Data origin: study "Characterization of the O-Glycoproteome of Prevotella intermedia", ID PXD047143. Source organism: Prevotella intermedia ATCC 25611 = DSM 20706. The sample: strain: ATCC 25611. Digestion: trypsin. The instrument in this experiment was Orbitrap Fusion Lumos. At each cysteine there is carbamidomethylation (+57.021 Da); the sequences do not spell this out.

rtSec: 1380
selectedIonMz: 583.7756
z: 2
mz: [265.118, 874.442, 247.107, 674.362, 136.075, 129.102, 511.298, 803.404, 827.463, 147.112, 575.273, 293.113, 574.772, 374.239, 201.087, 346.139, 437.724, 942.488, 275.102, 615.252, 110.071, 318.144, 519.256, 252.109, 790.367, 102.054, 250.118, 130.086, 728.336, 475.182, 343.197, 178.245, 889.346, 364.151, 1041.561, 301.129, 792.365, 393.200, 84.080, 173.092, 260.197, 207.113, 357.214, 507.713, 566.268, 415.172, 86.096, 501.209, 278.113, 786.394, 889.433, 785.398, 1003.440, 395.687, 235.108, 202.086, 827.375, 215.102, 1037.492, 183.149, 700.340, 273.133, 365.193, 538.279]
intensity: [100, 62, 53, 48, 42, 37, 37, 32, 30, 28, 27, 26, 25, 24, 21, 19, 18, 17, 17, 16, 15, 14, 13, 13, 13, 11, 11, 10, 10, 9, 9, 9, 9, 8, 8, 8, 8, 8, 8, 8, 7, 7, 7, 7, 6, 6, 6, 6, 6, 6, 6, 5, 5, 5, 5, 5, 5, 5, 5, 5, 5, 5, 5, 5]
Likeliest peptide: EYAEYHNLK
Est. probability: 99%
Molecular formula: C53H75N13O17; Theoretical neutral mass: 1165.5404 Da; Explained intensity: 73%; Order not fixed by the main ion series: none
Fragment ions:
y1+: 147.112
y2+: 260.197
y3+: 374.239
y4+: 511.298
y5+: 674.362
y6+: 803.404
y7+: 874.442
y7++: 437.724
y8++: 519.256
b2+: 293.113
b3+: 364.151
y1-H2O+: 129.102
y1-NH3+: 130.086
y3-NH3+: 357.214
y6-H2O+: 785.398
y6-H2O++: 393.200
b2-H2O+: 275.102
b3-H2O+: 346.139
b4-H2O+: 475.182
b7-H2O+: 889.346
a1+: 102.054
a2+: 265.118
prec-H2O++: 574.772
internal-AE-CO: 173.092
internal-AE: 201.087
internal-YA-CO: 207.113
internal-YA: 235.108
internal-HN: 252.109
internal-YH-CO: 273.133
internal-YH: 301.129
internal-HNL: 365.193
internal-YHN: 415.172
internal-AEYH: 501.209
K-NH3 immonium: 84.080
L/I immonium: 86.096
H immonium: 110.071
Y immonium: 136.075
prec-H2O++ isotope: 575.273